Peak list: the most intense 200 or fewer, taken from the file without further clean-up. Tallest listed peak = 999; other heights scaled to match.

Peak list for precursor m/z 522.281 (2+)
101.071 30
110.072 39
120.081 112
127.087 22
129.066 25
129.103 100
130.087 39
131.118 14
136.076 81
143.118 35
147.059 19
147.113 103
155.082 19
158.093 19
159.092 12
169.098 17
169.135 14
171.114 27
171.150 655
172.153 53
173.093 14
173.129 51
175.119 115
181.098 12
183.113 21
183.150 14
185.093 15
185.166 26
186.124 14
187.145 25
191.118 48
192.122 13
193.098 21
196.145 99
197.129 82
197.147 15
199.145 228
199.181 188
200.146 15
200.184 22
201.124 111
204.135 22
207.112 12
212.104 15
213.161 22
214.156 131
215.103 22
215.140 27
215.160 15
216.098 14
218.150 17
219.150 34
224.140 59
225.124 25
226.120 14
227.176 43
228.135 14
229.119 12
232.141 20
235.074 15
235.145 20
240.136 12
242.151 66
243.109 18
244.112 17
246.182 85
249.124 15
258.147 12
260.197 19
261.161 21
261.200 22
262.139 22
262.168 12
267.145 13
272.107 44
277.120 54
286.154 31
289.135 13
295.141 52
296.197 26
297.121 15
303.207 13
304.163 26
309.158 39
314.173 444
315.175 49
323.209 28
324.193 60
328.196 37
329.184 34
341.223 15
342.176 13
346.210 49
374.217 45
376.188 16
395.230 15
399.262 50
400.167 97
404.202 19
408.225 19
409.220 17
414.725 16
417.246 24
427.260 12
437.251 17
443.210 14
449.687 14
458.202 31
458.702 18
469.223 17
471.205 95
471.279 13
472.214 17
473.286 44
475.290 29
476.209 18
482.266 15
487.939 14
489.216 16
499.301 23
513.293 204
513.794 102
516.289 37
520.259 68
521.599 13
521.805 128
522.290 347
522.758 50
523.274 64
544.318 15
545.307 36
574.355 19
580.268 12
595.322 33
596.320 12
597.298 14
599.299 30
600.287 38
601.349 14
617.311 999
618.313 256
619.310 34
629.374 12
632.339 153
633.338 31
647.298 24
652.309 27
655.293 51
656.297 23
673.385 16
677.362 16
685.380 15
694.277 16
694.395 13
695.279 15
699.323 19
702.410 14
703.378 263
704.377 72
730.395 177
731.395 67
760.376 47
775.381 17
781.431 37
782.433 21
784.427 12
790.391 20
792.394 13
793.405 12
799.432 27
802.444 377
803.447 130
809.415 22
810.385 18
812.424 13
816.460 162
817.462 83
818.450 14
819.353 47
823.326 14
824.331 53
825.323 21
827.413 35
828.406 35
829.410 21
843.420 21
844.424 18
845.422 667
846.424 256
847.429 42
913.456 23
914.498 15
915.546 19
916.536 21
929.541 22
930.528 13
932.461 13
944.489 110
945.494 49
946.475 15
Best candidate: VVDIPC[+71.0371]QAK (confidence 0.75); else none of these (confidence 0.25)
Peak assignments: y5 (617.311), y7 (845.422), a2 (171.150), b3 (314.173), y5 isotope (618.313), y7 isotope (846.424), b2 (199.145), y6 (730.395), y2-NH3 (201.124), y8 (944.489), y1 (147.113), y1-H2O (129.103), int(PC[+71.0371]Q) (400.167), int(PC[+71.0371]QA) (471.205), y4 (520.259), y6 isotope (731.395), a2 isotope (172.153), a4 (399.262), y3 (346.210), y8 isotope (945.494), b3 isotope (315.175), int(PC[+71.0371]) (272.107), y7 2nd isotope (847.429), y1-NH3 (130.087), y5++ (309.158), y5-NH3 (600.287), y7-H2O (827.413), y3-NH3 (329.184), imm Q (101.071), int(VD) (215.103), int(PC[+71.0371]-CO) (244.112), y2 (218.150), b2 isotope (200.146), int(DI) (229.119), b4 (427.260)

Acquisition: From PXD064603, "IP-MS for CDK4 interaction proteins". Species of origin: Homo sapiens. Recorded for this sample: strain: HEK-293T; material: cells; genotype: Flag-CDK4 overexpression; treatment: anti-Flag immunoprecipitation; time: 48 h after transfection; extract: Flag M2-agarose pull-down, SDS-PAGE. Proteins were proteolysed with trypsin. Instrument and fragmentation method: Orbitrap Fusion Lumos, HCD.